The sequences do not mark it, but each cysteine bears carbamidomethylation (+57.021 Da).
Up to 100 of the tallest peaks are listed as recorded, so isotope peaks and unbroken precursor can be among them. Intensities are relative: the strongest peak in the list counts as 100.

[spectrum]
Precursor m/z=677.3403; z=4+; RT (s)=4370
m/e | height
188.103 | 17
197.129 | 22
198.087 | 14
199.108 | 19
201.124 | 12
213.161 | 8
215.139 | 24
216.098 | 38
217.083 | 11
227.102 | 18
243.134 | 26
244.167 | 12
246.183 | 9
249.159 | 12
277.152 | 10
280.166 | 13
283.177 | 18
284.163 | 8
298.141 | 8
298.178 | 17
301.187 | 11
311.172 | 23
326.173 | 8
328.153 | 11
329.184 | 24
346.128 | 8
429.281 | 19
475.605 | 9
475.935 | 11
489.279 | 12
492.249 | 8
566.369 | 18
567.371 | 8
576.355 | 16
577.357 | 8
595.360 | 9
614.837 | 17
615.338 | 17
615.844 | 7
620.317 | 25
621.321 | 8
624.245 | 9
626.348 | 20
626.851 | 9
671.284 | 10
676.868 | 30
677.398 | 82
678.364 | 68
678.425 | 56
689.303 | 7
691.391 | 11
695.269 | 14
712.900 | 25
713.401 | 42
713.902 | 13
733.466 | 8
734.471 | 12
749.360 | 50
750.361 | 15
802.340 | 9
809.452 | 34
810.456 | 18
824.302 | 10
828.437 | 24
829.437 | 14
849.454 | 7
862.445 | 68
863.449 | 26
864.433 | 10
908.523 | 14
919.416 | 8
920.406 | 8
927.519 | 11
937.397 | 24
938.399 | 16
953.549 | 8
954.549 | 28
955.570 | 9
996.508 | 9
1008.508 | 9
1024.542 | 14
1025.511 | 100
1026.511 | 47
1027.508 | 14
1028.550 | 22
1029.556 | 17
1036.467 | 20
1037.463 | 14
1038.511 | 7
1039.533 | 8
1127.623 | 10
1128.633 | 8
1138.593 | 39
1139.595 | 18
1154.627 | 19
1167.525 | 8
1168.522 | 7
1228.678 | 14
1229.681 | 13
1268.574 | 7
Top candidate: M[+15.9949]VLEAHDAQGDVPVTVTVHDFPGKK
Chance of being right: 70%
Other candidates: MVLEAH[+15.9949]DAQGDVPVTVTVHDFPGKK (15%)
These differ only in where the modification sits.
Protein: Complement C3 (C3, P01024) | Residues: 42-66 | Taxon: Homo sapiens | Measured neutral mass: 2705.332 Da
Identified fragments (best match):
- 429.281: y_4+
- 576.355: y_5+ +F
- 691.391: y_6+ +D
- 828.437: y_7+ +H
- 927.519: y_8+ +V
- 1028.550: y_9+ +T
- 1127.623: y_10+ +V
- 1228.678: y_11+ +T
- 614.837: y_11++
- 712.900: y_13++ +PV
- 475.605: y_13+++
- 1008.508: b_19++
- 280.166: y_5-NH3++
- 996.508: y_19-H2O++
- 475.935: y_13+++ M+1
- 577.357: y_5+ M+1
- 615.338: y_11++ M+1
- 615.844: y_11++ M+2
- 713.401: y_13++ M+1
- 713.902: y_13++ M+2
- 829.437: y_7+ M+1
- 1029.556: y_9+ M+1
- 1128.633: y_10+ M+1
- 1229.681: y_11+ M+1

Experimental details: The sample was sourced from Homo sapiens. Sample conditions: material: wound fluid; clinical group: fingertip amputation wound; treatment: silicone finger cap. The proteins had been digested by trypsin. The data come from Q Exactive HF.